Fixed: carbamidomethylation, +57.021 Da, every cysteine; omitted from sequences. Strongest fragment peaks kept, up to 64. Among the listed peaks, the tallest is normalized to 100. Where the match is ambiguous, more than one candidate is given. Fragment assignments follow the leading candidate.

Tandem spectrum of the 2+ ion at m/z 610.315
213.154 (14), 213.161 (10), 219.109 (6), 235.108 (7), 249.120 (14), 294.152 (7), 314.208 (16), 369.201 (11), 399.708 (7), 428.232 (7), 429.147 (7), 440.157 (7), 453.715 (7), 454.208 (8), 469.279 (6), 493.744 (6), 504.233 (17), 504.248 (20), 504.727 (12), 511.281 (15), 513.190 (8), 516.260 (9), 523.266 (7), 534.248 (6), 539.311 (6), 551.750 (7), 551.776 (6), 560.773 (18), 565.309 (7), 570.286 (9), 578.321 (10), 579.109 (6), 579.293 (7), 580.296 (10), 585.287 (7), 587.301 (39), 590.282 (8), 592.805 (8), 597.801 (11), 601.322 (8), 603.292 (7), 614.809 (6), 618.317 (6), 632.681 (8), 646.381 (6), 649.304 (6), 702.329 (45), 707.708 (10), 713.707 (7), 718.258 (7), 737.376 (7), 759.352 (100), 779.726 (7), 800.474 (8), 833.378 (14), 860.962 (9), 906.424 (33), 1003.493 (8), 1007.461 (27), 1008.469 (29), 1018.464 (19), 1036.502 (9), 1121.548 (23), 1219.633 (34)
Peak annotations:
- 369.201: y3 +HGR
- 516.260: y4 +F
- 587.301: y5 +A
- 294.152: y5++
- 702.329: y6 +N[Deamidated]
- 759.352: y7 +G
- 906.424: y8 +F
- 453.715: y8++
- 1007.461: y9 +T
- 504.233: y9++
- 560.773: y10++ +L
- 213.161: b2 +VL
- 314.208: b3 +T
- 523.266: b10++
- 570.286: y5-NH3
- 551.776: y10-H2O++
- 1008.469: y9 isotope
Match: VLTFGN[Deamidated]AFHGR, 0.99
Mods: deamidation on N6; Molecular formula: C56H82N16O15; Matched intensity: 47%; Bonds covered: 9 of 10; From protein: Acetylornithine aminotransferase 1 (argD1, Q9AAL3); Residues: 121-131; Species: Caulobacter vibrioides; Precursor neutral mass: 1218.615 Da

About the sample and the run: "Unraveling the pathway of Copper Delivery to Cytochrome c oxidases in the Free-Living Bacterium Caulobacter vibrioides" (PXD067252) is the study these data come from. Species sampled: Caulobacter vibrioides NA1000. Digested with trypsin. MS instrument: timsTOF Pro.